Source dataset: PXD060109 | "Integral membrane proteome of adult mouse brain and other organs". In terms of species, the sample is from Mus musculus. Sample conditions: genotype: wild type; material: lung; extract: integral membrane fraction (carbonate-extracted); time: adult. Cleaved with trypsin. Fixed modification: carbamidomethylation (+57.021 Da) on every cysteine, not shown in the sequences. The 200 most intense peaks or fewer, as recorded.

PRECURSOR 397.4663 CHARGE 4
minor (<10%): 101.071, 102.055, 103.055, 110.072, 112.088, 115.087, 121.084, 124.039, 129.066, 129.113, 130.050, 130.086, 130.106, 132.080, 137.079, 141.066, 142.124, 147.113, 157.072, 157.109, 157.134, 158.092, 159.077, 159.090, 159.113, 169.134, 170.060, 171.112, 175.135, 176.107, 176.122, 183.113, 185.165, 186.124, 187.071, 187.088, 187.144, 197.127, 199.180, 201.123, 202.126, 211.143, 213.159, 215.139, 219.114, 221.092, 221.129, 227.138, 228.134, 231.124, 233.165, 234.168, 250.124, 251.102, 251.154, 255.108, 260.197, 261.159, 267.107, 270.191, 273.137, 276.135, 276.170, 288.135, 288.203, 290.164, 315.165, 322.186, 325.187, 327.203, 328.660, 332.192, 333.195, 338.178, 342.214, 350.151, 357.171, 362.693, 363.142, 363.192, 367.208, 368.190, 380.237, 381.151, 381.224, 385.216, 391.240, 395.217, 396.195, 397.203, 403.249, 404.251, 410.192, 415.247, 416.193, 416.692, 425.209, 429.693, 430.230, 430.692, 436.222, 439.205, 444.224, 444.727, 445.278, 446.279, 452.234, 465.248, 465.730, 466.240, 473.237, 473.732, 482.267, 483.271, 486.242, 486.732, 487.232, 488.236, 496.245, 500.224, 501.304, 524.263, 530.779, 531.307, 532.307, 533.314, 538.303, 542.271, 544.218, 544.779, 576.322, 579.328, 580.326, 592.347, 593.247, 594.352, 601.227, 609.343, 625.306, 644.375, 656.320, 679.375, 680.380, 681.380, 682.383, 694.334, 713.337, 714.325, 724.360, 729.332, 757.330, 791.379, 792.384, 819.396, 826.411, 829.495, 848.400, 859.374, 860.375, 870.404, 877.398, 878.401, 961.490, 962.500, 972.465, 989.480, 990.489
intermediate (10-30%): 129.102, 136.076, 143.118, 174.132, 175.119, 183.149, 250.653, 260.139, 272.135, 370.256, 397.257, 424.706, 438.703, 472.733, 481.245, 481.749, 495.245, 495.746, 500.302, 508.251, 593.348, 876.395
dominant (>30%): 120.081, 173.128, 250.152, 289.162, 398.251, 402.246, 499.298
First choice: FKHENYGLVPLNR (prob. 0.98)
Elemental formula: C73H111N21O19
Calculated monoisotopic mass: 1585.8365 Da
Mass error: -0.3 ppm
Measured neutral mass: 1585.836 Da
Order taken from the database: F1-K2, H3-E4
Fragment matches: [(102.06, "imm E"), (110.07, "imm H"), (112.09, "imm R-NH3"), (120.08, "imm F"), (121.08, "imm F isotope"), (129.11, "imm R"), (136.08, "imm Y"), (137.08, "imm Y isotope"), (143.12, "internal-GL-CO"), (157.11, "y1-H2O"), (158.09, "y1-NH3"), (169.13, "internal-VP-CO"), (171.11, "internal-GL"), (175.12, "y1"), (176.12, "y1 isotope"), (183.15, "internal-PL-CO"), (185.17, "internal-LV-CO"), (197.13, "internal-VP"), (211.14, "internal-PL"), (213.16, "internal-LV"), (221.09, "internal-YG"), (228.13, "internal-LN"), (250.15, "y4++"), (250.65, "y4++ isotope"), (251.15, "y4++ 2nd isotope"), (267.11, "internal-HE"), (272.14, "y2-NH3"), (273.14, "y2-NH3 isotope"), (276.17, "b2"), (289.16, "y2"), (290.16, "y2 isotope"), (325.19, "internal-PLN"), (328.66, "b5++"), (363.14, "internal-HEN-H2O"), (381.15, "internal-HEN"), (385.22, "y3-NH3"), (395.22, "b3-H2O"), (402.25, "y3"), (403.25, "y3 isotope"), (404.25, "y3 2nd isotope"), (410.19, "b6++"), (429.69, "b7-H2O++"), (438.70, "b7++"), (439.21, "b7++ isotope"), (482.27, "y4-NH3"), (483.27, "y4-NH3 isotope"), (486.24, "b8-H2O++"), (486.73, "b8-NH3++"), (487.23, "b8-NH3++ isotope"), (495.25, "b8++"), (495.75, "b8++ isotope"), (496.25, "b8++ 2nd isotope"), (499.30, "y4"), (500.30, "y4 isotope"), (501.30, "y4 2nd isotope"), (524.26, "b4-H2O"), (542.27, "b4"), (544.22, "internal-HENY"), (544.78, "b9++"), (656.32, "b5"), (848.40, "a7"), (859.37, "b7-NH3"), (860.38, "b7-NH3 isotope"), (876.40, "b7"), (877.40, "b7 isotope"), (878.40, "b7 2nd isotope"), (961.49, "a8"), (962.50, "a8 isotope"), (972.47, "b8-NH3"), (989.48, "b8"), (990.49, "b8 isotope")]